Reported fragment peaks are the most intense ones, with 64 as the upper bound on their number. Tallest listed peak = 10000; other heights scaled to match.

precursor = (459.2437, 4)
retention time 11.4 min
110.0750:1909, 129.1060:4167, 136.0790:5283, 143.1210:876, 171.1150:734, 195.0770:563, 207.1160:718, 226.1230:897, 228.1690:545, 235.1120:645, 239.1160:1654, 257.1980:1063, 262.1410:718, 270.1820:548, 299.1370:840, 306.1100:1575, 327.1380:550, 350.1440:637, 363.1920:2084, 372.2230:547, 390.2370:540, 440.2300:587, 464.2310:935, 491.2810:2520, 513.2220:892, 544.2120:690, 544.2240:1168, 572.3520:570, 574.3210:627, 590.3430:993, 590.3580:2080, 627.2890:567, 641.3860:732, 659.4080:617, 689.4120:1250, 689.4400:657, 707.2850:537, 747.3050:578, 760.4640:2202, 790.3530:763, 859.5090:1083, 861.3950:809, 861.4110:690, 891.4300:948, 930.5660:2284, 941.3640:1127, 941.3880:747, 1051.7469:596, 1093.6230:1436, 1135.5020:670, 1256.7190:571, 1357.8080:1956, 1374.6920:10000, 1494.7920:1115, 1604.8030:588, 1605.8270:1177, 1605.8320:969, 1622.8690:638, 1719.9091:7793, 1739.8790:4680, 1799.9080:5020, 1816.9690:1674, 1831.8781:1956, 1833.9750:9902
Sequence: NPQTHYYAVAVVKKDT
Reliability: 99%
Formula: C83H128N22O25
Calculated monoisotopic mass: 1832.9421 Da
Error: +2.0 ppm
Cleavages seen: 12 of 15
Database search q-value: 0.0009
Source protein: Serotransferrin (TF, Q29443)
Stretches of unproven order: T4-H5, K14-T16
Identified fragments: 363.1920 [y3], 491.2810 [y4], 590.3580 [y5], 689.4120 [y6], 760.4640 [y7], 859.5090 [y8], 930.5660 [y9], 1093.6230 [y10], 1256.7190 [y11], 1494.7920 [y13], 1622.8690 [y14], 1719.9091 [y15], 572.3520 [y5-H2O], 372.2230 [y7-NH3²⁺], 1604.8030 [y14-H2O], 1605.8270 [y14-NH3], 195.0770 [b2-NH3], 1833.9750 [parent], 270.1820 [VAV internal], 464.2310 [PQTH internal], 627.2890 [PQTHY internal], 790.3530 [PQTHYY internal], 1605.8320 [y14-H2O isotope]

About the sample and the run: In terms of species, the sample is from Homo sapiens. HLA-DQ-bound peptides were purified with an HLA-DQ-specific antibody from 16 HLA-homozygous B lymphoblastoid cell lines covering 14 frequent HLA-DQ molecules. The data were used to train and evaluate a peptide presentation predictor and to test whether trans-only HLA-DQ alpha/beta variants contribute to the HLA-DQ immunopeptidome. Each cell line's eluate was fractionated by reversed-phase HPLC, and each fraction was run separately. Sample conditions: run type: fraction series; strain: IHW09100; material: HLA-homozygous B lymphoblastoid cells; medium: RPMI with 15% fetal bovine serum and sodium pyruvate; extract: HLA-DQ-bound peptides (SPVL3 antibody affinity eluate); fraction: RP-HPLC fraction 19. Keep in mind that nobody digested this sample with a protease before measuring it. Tandem mass spectra were obtained on TripleTOF 5600.